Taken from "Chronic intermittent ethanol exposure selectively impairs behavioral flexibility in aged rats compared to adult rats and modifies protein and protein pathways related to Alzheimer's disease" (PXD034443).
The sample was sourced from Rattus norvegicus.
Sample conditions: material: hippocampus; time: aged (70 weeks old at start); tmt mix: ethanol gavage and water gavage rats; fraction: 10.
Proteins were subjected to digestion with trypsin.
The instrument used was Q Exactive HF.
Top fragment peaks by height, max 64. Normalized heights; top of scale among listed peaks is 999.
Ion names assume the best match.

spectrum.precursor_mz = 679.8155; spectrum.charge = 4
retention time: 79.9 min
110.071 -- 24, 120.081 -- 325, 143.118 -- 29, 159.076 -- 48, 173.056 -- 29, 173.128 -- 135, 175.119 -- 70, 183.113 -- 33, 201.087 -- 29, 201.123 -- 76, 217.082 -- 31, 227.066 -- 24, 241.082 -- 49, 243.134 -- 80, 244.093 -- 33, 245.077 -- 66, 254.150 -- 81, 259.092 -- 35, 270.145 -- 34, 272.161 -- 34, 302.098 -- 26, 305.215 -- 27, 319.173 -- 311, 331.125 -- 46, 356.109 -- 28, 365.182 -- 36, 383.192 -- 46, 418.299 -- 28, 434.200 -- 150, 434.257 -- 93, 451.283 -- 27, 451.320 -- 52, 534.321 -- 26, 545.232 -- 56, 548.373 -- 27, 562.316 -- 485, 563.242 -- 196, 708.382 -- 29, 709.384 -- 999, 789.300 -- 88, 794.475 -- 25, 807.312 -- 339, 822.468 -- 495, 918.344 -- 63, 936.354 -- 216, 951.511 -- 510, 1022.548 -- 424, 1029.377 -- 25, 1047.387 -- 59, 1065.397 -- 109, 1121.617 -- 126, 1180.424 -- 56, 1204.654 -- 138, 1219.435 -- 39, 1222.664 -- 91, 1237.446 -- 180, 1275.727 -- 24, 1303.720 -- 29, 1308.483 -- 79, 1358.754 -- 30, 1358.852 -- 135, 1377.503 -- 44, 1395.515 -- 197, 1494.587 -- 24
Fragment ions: F immonium (120.081); int SA (159.076); int GD (173.056); int VT-CO (173.128); y1 (175.119); int VT-H2O (183.113); int EA (201.087); int VT (201.123); int DE-CO (217.082); int DE-H2O (227.066); int EE-H2O (241.082); int LE (243.134); int AGD (244.093); int DE (245.077); int AVT-H2O (254.150); int EE (259.092); int AVT (272.161); int GDE (302.098); whole tag (305.215); y3 (319.173); y6-NH3²⁺ (331.125); y4 (434.200); b1 (434.257); a2 (534.321); y5-H2O (545.232); b2 (562.316); y5 (563.242); b3 (709.384); y7-H2O (789.300); a4 (794.475); y7 (807.312); b4 (822.468); y8-H2O (918.344); y8 (936.354); b5 (951.511); b6 (1022.548); y9-H2O (1047.387); y9 (1065.397); b7 (1121.617); y10 (1180.424); b8-H2O (1204.654); y11-H2O (1219.435); b8 (1222.664); y11 (1237.446); b9-H2O (1303.720); y12 (1308.483); y13-H2O (1377.503); y13 (1395.515); y14 (1494.587)
Putative peptide: (+304.21)-EQFLEAVTVSAGDEEEDEDGSR (0.99)
Molecular formula: C106[13C]7H175N27[15N]2O48 | Theoretical neutral mass: 2715.2320 Da | Error: +0.3 ppm | Cleavages seen: 19 of 21 | From protein: Sodium/calcium exchanger 2 (Slc8a2, P48768) | Location: 693-714 | Observed mass: 2715.233 Da | Residues whose order the peaks leave open: E16-D17, G20-S21